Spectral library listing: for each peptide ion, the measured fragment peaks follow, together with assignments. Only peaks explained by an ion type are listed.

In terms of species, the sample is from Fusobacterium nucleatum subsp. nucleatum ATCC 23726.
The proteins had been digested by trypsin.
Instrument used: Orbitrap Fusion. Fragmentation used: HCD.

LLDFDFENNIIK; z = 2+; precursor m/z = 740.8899
129.102/27.5 <y1-H2O+>
130.086/13.8 <y1-NH3+>
147.113/26.5 <y1+>
199.181/100.0 <a2+>
227.176/32.2 <b2+>
260.198/19.3 <y2+>
342.178/13.5 <int NNI>
342.203/31.2 <b3+>
358.137/8.1 <int ENN>
378.131/19.2 <int DFD>
471.220/6.8 <int ENNI>
487.326/9.5 <y4+>
505.206/9.8 <int FENN>
601.369/15.4 <y5+>
730.414/9.4 <y6+>
877.483/21.9 <y7+>
992.508/15.1 <y8+>
1139.576/15.7 <y9+>
1254.604/23.7 <y10+>
Estimated confidence: 0.99

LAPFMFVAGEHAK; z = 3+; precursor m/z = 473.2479
129.102/13.5 <y1-H2O+>
130.086/8.1 <y1-NH3+>
147.113/12.6 <y1+>
157.134/100.0 <a2+>
185.129/47.3 <b2+>
200.140/12.8 <y2-H2O+>
201.124/6.6 <y2-NH3+>
218.150/12.3 <y2+>
228.135/7.4 <int VAG>
306.120/8.8 <int GEH-H2O>
324.131/19.6 <int GEH>
355.209/40.6 <y3+>
376.169/47.4 <int PFM>
395.168/34.8 <int AGEH>
466.241/6.4 <y4-H2O+>
495.242/19.5 <y9++>
523.238/20.8 <int PFMF>
541.273/41.4 <y5+>
594.304/8.5 <y6-H2O+>
612.310/71.8 <y6+>
711.378/22.5 <y7+>
858.446/25.1 <y8+>
989.486/18.2 <y9+>
1136.552/11.0 <y10+>
Estimated confidence: 0.99